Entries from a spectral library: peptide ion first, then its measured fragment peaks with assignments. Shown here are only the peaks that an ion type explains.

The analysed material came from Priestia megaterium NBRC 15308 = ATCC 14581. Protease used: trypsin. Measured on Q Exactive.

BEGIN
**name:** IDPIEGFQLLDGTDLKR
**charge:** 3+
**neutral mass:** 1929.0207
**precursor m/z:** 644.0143
[158.093,0.04] (y1-NH3)
[175.119,0.47] (y1)
[183.149,0.81] (internal PI-CO)
[185.092,0.04] (internal DP-CO)
[187.071,0.04] (internal EG)
[201.124,0.21] (a2)
[211.144,0.27] (internal PI)
[213.086,0.04] (internal DP)
[215.139,0.04] (internal IE-CO)
[229.118,0.21] (b2)
[243.134,0.07] (internal IE)
[276.134,0.16] (internal FQ)
[300.155,0.05] (internal IEG)
[303.214,0.08] (y2)
[316.129,0.06] (internal EGF-H2O)
[326.171,0.04] (b3)
[333.156,0.17] (internal GFQ)
[334.139,0.05] (internal EGF)
[336.195,0.04] (y6-H2O 2+)
[340.186,0.15] (internal PIE)
[342.203,0.04] (internal LLD)
[345.199,0.09] (y6 2+)
[397.208,0.09] (internal PIEG)
[399.271,0.04] (y3-NH3)
[402.715,0.05] (y7 2+)
[416.298,0.53] (y3)
[446.237,0.05] (internal GFQL)
[462.198,0.04] (internal EGFQ)
[531.328,0.10] (y4)
[544.277,0.07] (internal PIEGF)
[571.317,0.06] (y10-NH3 2+)
[632.372,0.08] (y5)
[671.382,0.07] (y6-H2O)
[672.336,0.25] (internal PIEGFQ)
[689.393,1.00] (y6)
[786.417,0.10] (y7-H2O)
[804.420,0.79] (y7)
[917.505,0.58] (y8)
[1030.588,0.35] (y9)
[1141.615,0.07] (y10-NH3)
[1158.645,0.05] (y10)
[1362.725,0.08] (y12)
END
Match probability: 99%